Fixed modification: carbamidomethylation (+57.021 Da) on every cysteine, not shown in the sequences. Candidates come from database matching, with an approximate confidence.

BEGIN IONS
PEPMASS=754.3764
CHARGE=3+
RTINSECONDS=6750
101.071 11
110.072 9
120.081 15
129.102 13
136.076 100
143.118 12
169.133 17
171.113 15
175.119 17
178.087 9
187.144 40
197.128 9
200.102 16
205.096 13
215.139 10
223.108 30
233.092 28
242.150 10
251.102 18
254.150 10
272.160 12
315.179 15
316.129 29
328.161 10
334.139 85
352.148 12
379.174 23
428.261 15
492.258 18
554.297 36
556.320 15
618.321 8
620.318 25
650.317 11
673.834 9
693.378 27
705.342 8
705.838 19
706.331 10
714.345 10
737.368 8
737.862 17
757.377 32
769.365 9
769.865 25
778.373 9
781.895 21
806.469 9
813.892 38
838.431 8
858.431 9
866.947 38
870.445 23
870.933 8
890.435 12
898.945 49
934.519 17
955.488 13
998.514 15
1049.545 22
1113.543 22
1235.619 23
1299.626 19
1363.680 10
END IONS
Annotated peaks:
136.076  Y immonium
334.139  b_3-H2O
898.945  y_15^2
187.144  internal TI-CO
813.892  y_13^2
866.947  y_15-CH4SO^2
757.377  y_6
223.108  a_2
233.092  b_2-H2O
693.378  y_6-CH4SO
620.318  y_5
769.865  y_12-NH3^2
379.174  y_3
1235.619  y_10-CH4SO
1049.545  y_9-CH4SO
1113.543  y_9
781.895  y_13-CH4SO^2
1299.626  y_10
705.838  y_11-NH3^2
492.258  y_4
251.102  b_2
175.119  y_1
934.519  y_8-CH4SO
200.102  internal AQ
315.179  y_3-CH4SO
556.320  y_5-CH4SO
998.514  y_8
171.113  internal IG
428.261  y_4-CH4SO
955.488  y_16^2
890.435  y_15-NH3^2
352.148  b_3
143.118  internal IG-CO
272.160  internal TIG
101.071  Q immonium
650.317  y_10^2
215.139  internal TI
1363.680  y_11-CH4SO
328.161  internal AQQ
254.150  internal TIG-H2O
714.345  y_11^2
242.150  internal QL
197.128  internal TI-H2O
769.365  y_12-H2O^2
110.072  H immonium
778.373  y_12^2
705.342  y_11-H2O^2
618.321  y_10-CH4SO^2
Peptide: YSTIGLAQQWDQLHQLGM[Oxidation]R - 99%
Modified residues: oxidation on M18 | Calculated monoisotopic mass: 2260.1059 Da | Bonds covered: 14 of 18 | From protein: Spectrin alpha chain, erythrocytic 1 (Spta1, P08032) | Protein positions: 2229-2247 | Organism: Mus musculus | Residues whose order the peaks leave open: Y1-S2, G5-L6, Q12-L13, G17-M18

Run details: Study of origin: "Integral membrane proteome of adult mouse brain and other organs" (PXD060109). The material is from Mus musculus. Sample conditions: genotype: wild type; material: spleen; extract: integral membrane fraction (carbonate-extracted); time: adult. Digestion of the proteins employed trypsin.